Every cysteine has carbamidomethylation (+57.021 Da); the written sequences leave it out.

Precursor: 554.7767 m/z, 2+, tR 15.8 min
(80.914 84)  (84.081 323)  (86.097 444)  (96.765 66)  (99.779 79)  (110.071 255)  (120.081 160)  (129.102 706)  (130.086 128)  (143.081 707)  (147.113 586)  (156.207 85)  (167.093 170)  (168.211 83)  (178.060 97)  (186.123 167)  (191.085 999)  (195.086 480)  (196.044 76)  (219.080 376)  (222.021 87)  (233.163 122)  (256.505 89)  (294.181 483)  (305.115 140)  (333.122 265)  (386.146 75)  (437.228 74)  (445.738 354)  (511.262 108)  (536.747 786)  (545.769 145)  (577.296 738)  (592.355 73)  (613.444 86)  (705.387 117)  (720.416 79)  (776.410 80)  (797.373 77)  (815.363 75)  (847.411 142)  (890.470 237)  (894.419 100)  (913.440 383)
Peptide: SMNAKPGEFK (99%)
PTMs: none
Calculated monoisotopic mass: 1107.5383 Da
Error: +0.5 ppm
Matched intensity: 55%
Cleavages seen: 7 of 9
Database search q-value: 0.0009
Protein match: Mitochondrial dicarboxylate carrier (PSYICH_LOCUS9761, A0A9P0CWY4)
Organism: Psylliodes chrysocephalus
Stretches of unproven order: P6-E8
Peak annotations: [(147.113, "y1"), (294.181, "y2"), (577.296, "y5"), (705.387, "y6"), (890.470, "y8"), (445.738, "y8++"), (511.262, "y9++"), (219.080, "b2"), (333.122, "b3"), (815.363, "b8"), (129.102, "y1-H2O"), (130.086, "y1-NH3"), (437.228, "y8-NH3++"), (386.146, "b4-H2O"), (797.373, "b8-H2O"), (191.085, "a2"), (545.769, "precursor-H2O++"), (84.081, "K-NH3 immonium"), (120.081, "F immonium")]

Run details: Sampled organism(s): Psylliodes chrysocephalus. Conditions of this sample: material: whole body, adult females (pool of 4). The proteins had been digested by trypsin. The instrument in this experiment was Q Exactive; ions were fragmented by HCD.